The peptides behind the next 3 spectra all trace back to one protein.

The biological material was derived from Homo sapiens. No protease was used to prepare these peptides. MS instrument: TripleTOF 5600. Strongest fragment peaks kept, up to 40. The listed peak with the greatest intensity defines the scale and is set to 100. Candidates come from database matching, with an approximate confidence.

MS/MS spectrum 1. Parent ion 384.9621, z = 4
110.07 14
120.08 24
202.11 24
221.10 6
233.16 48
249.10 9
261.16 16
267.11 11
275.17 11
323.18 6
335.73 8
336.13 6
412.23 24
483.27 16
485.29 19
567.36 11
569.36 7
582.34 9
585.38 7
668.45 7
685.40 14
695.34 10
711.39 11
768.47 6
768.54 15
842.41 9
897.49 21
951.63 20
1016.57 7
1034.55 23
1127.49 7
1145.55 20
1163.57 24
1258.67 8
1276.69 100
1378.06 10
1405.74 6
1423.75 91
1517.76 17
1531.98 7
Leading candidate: LFIEHSVEVAHGKA
Conf.: 99%
Other possibilities: none close
Identified fragments: 1276.69 y12; 1423.75 y13; 233.16 a2; 120.08 F immonium; 412.23 y4; 1163.57 y11; 1034.55 y10; 897.49 y9; 485.29 b4-H2O; 483.27 y5; 261.16 b2; 110.07 H immonium; 267.11 int(EH); 711.39 y7; 275.17 y3; 249.10 int(EH-H2O); 582.34 y6; 1258.67 y12-H2O; 1016.57 y10-H2O; 1405.74 y13-H2O; 323.18 int(HGK)

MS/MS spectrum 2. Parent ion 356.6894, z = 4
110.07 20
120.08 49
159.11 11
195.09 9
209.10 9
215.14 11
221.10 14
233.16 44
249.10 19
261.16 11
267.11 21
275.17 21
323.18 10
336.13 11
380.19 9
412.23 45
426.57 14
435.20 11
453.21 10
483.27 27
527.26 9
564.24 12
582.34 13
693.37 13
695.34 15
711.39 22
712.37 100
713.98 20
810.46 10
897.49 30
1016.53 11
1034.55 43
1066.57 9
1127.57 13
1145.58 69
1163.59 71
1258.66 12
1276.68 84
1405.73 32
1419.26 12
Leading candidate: FIEHSVEVAHGKA
Conf.: 99%
Other possibilities: none close
Identified fragments: 712.37 precursor 2+; 1276.68 y12; 1163.59 y11; 1145.58 y11-H2O; 120.08 F immonium; 412.23 y4; 233.16 a2; 1034.55 y10; 897.49 y9; 483.27 y5; 711.39 y7; 275.17 y3; 267.11 int(EH); 110.07 H immonium; 249.10 int(EH-H2O); 695.34 b6-H2O; 693.37 y7-H2O; 582.34 y6; 1258.66 y12-H2O; 1016.53 y10-H2O; 261.16 b2; 453.21 int(EHSV); 810.46 y8; 323.18 int(HGK); 195.09 int(HG); 209.10 int(AH); 527.26 b4; 380.19 int(IEH)

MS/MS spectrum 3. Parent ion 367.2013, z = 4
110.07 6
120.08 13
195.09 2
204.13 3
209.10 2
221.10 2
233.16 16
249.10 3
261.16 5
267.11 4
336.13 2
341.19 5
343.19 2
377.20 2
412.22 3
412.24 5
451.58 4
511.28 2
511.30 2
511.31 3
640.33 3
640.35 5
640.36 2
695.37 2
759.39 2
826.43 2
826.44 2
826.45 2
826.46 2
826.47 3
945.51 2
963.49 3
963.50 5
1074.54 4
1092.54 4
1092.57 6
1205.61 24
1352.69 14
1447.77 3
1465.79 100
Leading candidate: LFIEHSVEVAHGK
Conf.: 99%
Other possibilities: none close
Identified fragments: 1465.79 precursor; 1205.61 y11; 233.16 a2; 1352.69 y12; 120.08 F immonium; 110.07 H immonium; 261.16 b2; 963.50 y9; 341.19 y3; 640.35 b5; 451.58 y12 3+; 267.11 int(EH); 1092.54 y10; 1074.54 y10-H2O; 249.10 int(EH-H2O); 204.13 y2; 412.22 y4; 511.30 y5; 826.45 b7; 945.51 y9-H2O; 209.10 int(AH); 826.44 y8; 195.09 int(HG)

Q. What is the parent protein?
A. Lysosomal-associated transmembrane protein 5 (LAPTM5, Q13571).

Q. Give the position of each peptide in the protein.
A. LFIEHSVEVAHGK (35-47), LFIEHSVEVAHGKA (35-48), FIEHSVEVAHGKA (36-48).

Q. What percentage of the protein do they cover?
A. 14 of 262 residues (5%).